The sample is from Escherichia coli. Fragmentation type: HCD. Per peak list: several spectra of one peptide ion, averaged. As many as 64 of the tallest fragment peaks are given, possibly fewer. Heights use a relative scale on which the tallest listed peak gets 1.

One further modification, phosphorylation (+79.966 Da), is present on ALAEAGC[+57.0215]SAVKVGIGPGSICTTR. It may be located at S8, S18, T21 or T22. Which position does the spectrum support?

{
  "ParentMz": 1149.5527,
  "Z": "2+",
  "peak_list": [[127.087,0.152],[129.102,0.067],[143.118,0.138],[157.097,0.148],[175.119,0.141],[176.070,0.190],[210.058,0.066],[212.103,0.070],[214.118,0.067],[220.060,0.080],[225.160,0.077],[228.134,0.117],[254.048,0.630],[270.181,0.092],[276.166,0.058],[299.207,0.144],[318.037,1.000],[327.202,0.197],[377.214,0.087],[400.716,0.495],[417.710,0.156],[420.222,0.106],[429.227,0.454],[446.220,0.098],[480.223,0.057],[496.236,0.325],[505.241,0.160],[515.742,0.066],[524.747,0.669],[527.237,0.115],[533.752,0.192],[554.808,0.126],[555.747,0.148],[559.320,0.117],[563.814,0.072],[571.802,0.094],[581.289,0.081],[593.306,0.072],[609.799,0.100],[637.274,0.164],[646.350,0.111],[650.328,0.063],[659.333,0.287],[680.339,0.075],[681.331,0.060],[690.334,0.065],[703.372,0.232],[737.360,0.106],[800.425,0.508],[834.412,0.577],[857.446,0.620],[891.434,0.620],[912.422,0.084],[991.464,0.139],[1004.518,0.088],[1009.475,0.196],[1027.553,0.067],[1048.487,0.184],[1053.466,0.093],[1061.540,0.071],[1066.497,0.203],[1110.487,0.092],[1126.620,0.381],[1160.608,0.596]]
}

S8 is the modified position, so the peptide reads ALAEAGC[+57.0215]S[+79.9663]AVKVGIGPGSICTTR. On the basis of y8 at 834.412, y9 at 891.434 and y12 at 1160.608, the site that fits is S8, not S18. Modification at S8 explains y8 at 834.412, y9 at 891.434 and y12 at 1160.608; modification at T21 does not. For y8 at 834.412, y9 at 891.434 and y12 at 1160.608, S8 gives a match and placement on T22 gives none.

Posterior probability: 99%
What each peak is:
m/z 175.12: y1
m/z 276.17: y2
m/z 377.21: y3
m/z 480.22: y4
m/z 593.31: y5
m/z 680.34: y6
m/z 737.36: y7
m/z 834.41: y8
m/z 891.43: y9
m/z 1004.52: y10
m/z 1061.54: y11
m/z 1160.61: y12
m/z 571.80: y12-H2O++
m/z 1048.49: y21-H2O++
m/z 912.42: b10-H3PO4
m/z 212.10: int GPG
m/z 228.13: int GIG
m/z 270.18: int VGI
m/z 299.21: int AVK
m/z 327.20: int VGIG
m/z 681.33: y6 iso1